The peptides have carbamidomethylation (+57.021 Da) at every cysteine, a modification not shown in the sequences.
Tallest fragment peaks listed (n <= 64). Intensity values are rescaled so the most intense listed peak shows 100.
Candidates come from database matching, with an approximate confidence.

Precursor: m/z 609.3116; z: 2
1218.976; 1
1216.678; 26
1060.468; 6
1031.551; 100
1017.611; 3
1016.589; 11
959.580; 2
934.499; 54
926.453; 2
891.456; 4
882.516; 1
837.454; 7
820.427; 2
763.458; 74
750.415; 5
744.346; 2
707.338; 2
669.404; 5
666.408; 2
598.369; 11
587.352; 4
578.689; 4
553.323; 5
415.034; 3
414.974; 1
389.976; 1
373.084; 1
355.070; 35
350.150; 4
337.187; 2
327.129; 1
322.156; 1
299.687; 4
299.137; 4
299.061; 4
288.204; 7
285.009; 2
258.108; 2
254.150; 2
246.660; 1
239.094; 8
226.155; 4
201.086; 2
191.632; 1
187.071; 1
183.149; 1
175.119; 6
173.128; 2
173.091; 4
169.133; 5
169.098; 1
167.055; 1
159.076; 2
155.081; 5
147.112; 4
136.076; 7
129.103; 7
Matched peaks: 1031.551 (y9); 934.499 (y8); 288.204 (y2); 837.454 (y7); 136.076 (imm Y); 175.119 (y1); 750.415 (y6); 587.352 (y5); 820.427 (y7-NH3); 159.076 (a2); 187.071 (b2)
Candidates:
#1 GEPPSYAVELR, 99%
Molecular formula: C54H84N14O18 | Theoretical neutral mass: 1216.6088 Da | Precursor error: -0.1 ppm | Intensity explained: 42% | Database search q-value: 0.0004 | Precursor neutral mass: 1216.609 Da

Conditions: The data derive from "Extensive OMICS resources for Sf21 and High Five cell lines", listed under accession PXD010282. Organisms in this study: Spodoptera frugiperda and Trichoplusia ni. Sample conditions: strain: High Five; material: cells; extract: tryptic peptides, high pH reversed-phase prefractionated; method: MaxQuant Andromeda peak list, HCD FTMS. Peptides were produced with trypsin as the protease. The peak lists were processed by MaxQuant, which moves fragments of known charge to their 1+ m/z.